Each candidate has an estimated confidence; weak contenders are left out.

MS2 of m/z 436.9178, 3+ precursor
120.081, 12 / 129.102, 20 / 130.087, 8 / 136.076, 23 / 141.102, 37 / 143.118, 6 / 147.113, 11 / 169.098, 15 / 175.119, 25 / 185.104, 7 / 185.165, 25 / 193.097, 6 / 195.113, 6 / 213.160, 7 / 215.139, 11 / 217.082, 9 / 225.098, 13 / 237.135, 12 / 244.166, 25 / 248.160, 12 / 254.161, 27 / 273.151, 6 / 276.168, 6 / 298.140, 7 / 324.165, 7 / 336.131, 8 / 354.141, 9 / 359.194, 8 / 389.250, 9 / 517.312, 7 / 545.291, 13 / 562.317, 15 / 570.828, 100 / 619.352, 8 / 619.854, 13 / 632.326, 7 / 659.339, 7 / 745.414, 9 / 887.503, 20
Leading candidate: APPRPTATQLTR [0.99]
PTMs: none
Precursor error: +0.4 ppm
Share of listed intensity explained: 49%
Bonds covered: 7 of 11
Protein: Mitochondrial glutamate carrier 1 (Slc25a22, Q9D6M3)
Species: Mus musculus
Precursor neutral mass: 1307.732 Da
Cleavage: one end was not made by the enzyme
Residues whose order the peaks leave open: P3-R4, P5-T8
Assigned peaks: 175.119 y1, 276.168 y2, 389.250 y3, 517.312 y4, 887.503 y8, 570.828 y10^2+, 619.352 y11^2+, 169.098 b2, 562.317 y10-NH3^2+, 141.102 a2, 195.113 int(PP), 215.139 int(LT), 254.161 int(PR)

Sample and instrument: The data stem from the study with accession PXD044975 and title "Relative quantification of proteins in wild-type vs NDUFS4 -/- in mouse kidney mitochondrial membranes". This one is from Mus musculus. Sample details: material: kidney mitochondrial membranes; genotype: wild type; health: healthy; time: age 4-5 weeks. enzyme=trypsin. Note that the data were acquired on Q Exactive HF with HCD fragmentation.